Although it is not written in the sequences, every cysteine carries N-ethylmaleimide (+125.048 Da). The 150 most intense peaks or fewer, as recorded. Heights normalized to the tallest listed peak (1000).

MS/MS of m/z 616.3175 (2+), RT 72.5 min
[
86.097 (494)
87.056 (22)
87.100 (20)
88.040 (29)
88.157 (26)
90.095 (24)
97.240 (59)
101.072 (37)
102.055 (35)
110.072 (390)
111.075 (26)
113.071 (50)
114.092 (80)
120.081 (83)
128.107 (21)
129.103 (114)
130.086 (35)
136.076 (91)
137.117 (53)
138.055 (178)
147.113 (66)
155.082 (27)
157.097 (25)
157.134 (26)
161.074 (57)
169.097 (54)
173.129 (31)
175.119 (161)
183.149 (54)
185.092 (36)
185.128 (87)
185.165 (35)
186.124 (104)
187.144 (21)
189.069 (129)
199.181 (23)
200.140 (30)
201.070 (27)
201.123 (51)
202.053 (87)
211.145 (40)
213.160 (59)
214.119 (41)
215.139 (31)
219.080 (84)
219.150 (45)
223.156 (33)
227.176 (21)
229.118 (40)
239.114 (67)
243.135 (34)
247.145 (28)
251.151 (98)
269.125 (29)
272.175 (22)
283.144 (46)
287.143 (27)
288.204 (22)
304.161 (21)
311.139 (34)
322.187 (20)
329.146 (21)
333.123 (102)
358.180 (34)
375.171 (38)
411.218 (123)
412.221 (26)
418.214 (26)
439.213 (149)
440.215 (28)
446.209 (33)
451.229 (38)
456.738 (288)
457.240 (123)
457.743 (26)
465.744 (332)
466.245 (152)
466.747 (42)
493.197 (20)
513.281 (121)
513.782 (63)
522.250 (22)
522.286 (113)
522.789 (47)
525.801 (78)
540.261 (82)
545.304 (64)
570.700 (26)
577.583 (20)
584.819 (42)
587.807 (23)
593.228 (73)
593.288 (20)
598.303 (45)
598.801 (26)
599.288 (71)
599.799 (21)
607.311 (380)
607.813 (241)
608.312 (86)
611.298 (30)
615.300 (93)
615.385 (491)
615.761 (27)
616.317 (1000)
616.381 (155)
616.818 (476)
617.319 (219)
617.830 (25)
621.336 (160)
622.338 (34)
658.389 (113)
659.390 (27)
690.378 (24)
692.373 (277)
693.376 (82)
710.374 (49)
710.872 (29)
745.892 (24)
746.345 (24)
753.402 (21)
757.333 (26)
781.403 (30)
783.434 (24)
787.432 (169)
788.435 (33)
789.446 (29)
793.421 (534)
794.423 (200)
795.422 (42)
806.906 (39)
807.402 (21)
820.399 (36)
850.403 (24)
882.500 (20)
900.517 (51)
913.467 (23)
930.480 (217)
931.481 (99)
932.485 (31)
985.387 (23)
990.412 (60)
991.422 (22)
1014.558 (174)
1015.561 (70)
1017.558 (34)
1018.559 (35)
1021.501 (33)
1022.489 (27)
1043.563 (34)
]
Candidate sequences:
  GMLHTAGLFER (99%)
PTMs: none; Chemical formula: C54H86N16O15S; Error: +2.0 ppm; Matched intensity: 60%; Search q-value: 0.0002; Protein: LD05247p (Dmel\CG8839, Q7K2E1); Location: 135-145; Protein's organism: Drosophila melanogaster; Stretches of unproven order: G7-L8
Explained peaks: 86.097 Imm-L/I, 87.100 Imm-L/I isotope, 102.055 Imm-E, 110.072 Imm-H, 111.075 Imm-H isotope, 120.081 Imm-F, 161.074 a2, 175.119 y1, 189.069 b2, 223.156 int LH-CO, 239.114 int HT, 251.151 int LH, 304.161 y2, 411.218 a4, 412.221 a4 isotope, 439.213 b4, 440.215 b4 isotope, 451.229 y3, 456.738 y8-H2O++, 457.240 y8-H2O++ isotope, 457.743 y8-H2O++ 2nd isotope, 465.744 y8++, 466.245 y8++ isotope, 466.747 y8++ 2nd isotope, 513.281 y9-H2O++, 513.782 y9-H2O++ isotope, 522.250 b5-H2O, 522.286 y9++, 522.789 y9++ isotope, 540.261 b5, 587.807 y10++, 593.288 b6-H2O, 607.311 precursor-H2O++, 607.813 precursor-H2O++ isotope, 608.312 precursor-H2O++ 2nd isotope, 611.298 b6, 616.317 precursor++, 616.818 precursor++ isotope, 617.319 precursor++ 2nd isotope, 621.336 y5, 622.338 y5 isotope, 692.373 y6, 693.376 y6 isotope, 781.403 b8, 793.421 y7, 794.423 y7 isotope, 795.422 y7 2nd isotope, 930.480 y8, 931.481 y8 isotope, 932.485 y8 2nd isotope, 1043.563 y9
Likely also present: AM(+15.99)NLEIEQLR (2+, m/z 616.82): 219.080 b2, 288.204 y2, 333.123 b3, 446.209 b4, 545.304 y4, 658.389 y5, 787.432 y6, 900.517 y7, 1014.558 y8

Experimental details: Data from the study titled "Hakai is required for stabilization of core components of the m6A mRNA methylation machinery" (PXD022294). The biological material was derived from Drosophila melanogaster. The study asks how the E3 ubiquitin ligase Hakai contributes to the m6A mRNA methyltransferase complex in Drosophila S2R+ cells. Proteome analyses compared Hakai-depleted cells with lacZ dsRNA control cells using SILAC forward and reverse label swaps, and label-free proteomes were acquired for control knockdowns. Experimental condition: strain: S2R+; material: cells; silac mix: Hakai knockdown (heavy) vs lacZ control knockdown (light), forward. Proteins were proteolysed with trypsin. Spectra from Q Exactive Plus, fragmentation method HCD.